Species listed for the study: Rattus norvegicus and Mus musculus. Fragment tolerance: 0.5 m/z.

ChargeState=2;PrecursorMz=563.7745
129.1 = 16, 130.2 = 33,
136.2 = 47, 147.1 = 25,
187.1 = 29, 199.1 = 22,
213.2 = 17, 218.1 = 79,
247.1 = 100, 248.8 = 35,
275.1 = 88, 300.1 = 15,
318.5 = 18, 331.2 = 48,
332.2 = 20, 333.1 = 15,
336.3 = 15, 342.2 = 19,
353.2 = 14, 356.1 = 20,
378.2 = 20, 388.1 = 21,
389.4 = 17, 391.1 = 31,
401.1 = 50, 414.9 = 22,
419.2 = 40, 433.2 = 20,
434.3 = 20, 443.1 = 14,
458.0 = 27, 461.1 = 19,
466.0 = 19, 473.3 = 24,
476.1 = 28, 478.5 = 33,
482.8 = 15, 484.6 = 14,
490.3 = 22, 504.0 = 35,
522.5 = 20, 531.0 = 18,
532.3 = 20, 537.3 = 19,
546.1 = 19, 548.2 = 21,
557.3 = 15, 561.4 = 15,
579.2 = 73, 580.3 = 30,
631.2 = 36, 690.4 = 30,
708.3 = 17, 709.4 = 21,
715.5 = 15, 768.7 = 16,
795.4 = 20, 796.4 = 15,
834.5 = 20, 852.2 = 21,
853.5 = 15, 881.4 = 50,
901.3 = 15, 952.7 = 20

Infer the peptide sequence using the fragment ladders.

Neutral precursor mass: 1125.534 Da, from m/z 563.7745 at charge 2+.

The y series is read from the C-terminus and starts from water plus a proton (19.018):
y1 147.1: +128.1 = K/Q
y2 218.1: +71.0 = A
y3 331.2: +113.1 = L/I
y5 579.2: +248.0 = a mass that would fit F + T, or M(+15.99) + T
y6 708.3: +129.1 = E
y7 795.4: +87.1 = S
Between the last y ion and the whole peptide (MH+): 331.1 = unidentified residues

We read the b series from the N-terminus, starting from a proton (1.007):
b2 275.1: +274.1 = maybe H + H
b4 419.2: +144.1 = a mass that would fit G + S
b5 548.2: +129.0 = E

b 275.1 plus y 795.4 differs from the neutral mass plus two protons by 57.0 = G

Reading, N- to C-terminus: <gap 274.1>GSE<gap 248.0>LA(K/Q) (unresolved stretches are given as masses). L stands for leucine or isoleucine, which have the same mass.

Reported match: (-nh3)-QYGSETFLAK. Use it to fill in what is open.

274.1 = (-nh3)-QY (calculated 274.095)
248.0 = TF (calculated 248.116)
Peptide mass: 1125.534 Da (calculated).

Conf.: 99%
Peak annotations:
147.1	y1 +K
218.1	y2 +A
331.2	y3 +L
579.2	y5 +TF
708.3	y6 +E
795.4	y7 +S
275.1	b2 +(-nh3)-QY
419.2	b4 +GS
548.2	b5 +E
129.1	y1-H2O
561.4	y5-H2O
834.5	y8-H2O
401.1	b4-H2O
631.2	b6-H2O
247.1	a2
391.1	a4
136.2	immonium Y
580.3	y5 isotope